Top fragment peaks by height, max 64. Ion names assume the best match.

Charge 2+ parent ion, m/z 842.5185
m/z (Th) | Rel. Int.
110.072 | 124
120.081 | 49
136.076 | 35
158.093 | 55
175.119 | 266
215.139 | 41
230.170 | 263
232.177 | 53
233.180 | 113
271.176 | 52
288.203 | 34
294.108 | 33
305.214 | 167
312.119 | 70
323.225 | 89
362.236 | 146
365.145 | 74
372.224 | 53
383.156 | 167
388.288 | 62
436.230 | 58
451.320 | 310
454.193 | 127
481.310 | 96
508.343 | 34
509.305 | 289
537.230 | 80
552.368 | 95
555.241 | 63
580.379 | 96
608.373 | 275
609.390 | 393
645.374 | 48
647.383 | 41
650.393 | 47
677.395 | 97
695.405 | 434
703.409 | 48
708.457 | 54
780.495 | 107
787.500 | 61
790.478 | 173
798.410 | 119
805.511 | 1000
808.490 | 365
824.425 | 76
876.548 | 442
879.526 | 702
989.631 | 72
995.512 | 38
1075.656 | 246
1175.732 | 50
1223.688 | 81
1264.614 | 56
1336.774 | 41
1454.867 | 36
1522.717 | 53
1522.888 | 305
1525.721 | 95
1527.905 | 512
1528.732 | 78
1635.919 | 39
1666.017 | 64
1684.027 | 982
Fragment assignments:
m/z 451.32: y1+
m/z 552.37: y2+
m/z 609.39: y3+
m/z 708.46: y4+
m/z 805.51: y5+
m/z 876.55: y6+
m/z 989.63: y7+
m/z 1175.73: y9+
m/z 362.24: b1+
m/z 509.31: b2+
m/z 608.37: b3+
m/z 695.41: b4+
m/z 808.49: b5+
m/z 879.53: b6+
m/z 1075.66: b8+
m/z 787.50: y5-H2O+
m/z 677.40: b4-H2O+
m/z 790.48: b5-H2O+
m/z 481.31: a2+
m/z 580.38: a3+
m/z 780.50: a5+
m/z 1684.03: parent+
m/z 120.08: imm. F
m/z 305.21: cleaved tag
Candidate sequences:
  (tmtpro)-GFVSIAPVGTK(tmtpro) 99%
Mods: a TMTpro tag on the N-terminus and a TMTpro tag on K11
Formula: C66[13C]14H132N14[15N]4O20
Precursor error: +0.5 ppm
Explained intensity: 64%
Bond coverage: 10 of 10
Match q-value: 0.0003
Species: Python bivittatus
Neutral mass: 1683.022 Da

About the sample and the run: The sample was prepared from Python bivittatus. Conditions of this sample: material: heart ventricle tissue; mixed: pooled feeding timepoints (TMT multiplex). Protease: trypsin. The spectra were recorded on Q Exactive HF-X. Fragment m/z values are singly charged equivalents where a charge could be assigned, and as recorded otherwise.